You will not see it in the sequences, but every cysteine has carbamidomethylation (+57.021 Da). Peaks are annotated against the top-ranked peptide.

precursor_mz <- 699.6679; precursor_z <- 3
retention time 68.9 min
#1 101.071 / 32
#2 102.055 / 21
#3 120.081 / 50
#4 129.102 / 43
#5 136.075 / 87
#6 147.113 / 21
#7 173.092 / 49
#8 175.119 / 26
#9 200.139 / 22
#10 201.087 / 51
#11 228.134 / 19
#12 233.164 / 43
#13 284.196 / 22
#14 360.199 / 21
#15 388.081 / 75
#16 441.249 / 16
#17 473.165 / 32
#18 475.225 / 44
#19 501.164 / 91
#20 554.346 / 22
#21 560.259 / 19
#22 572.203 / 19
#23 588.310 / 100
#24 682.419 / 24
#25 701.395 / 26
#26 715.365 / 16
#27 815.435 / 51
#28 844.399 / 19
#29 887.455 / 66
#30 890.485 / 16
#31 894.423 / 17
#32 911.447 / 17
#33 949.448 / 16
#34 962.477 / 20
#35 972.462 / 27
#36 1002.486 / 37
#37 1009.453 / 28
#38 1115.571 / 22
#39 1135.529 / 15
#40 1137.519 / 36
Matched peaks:
y(1) 175.12
y(3) 360.20
y(4) 475.23
y(5) 588.31
y(6) 701.40
y(7) 815.44
y(8) 962.48
b(2) 201.09
b(7) 715.37
b(8) 844.40
b(9) 972.46
b(10) 1135.53
a(2) 173.09
int. NL-CO 200.14
int. NL 228.13
immonium Q 101.07
immonium E 102.06
immonium Y 136.08
Ranked matches:
1) AEADKTVEQYM(ox)NLIDNAR (99%)
Mods: oxidation on M11
Molecular formula: C87H141N25O33S
Calculated mass: 2095.9844 Da
Error: -1.2 ppm
Observed mass: 2095.982 Da
Order not shown by the fragments: A1-E2, A3-V7, N16-A17

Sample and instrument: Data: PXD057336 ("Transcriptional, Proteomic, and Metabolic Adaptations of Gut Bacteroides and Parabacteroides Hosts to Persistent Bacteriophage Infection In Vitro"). The sample was digested using trypsin. For these measurements the instrument was Orbitrap Exploris 480 and fragmentation was done by HCD.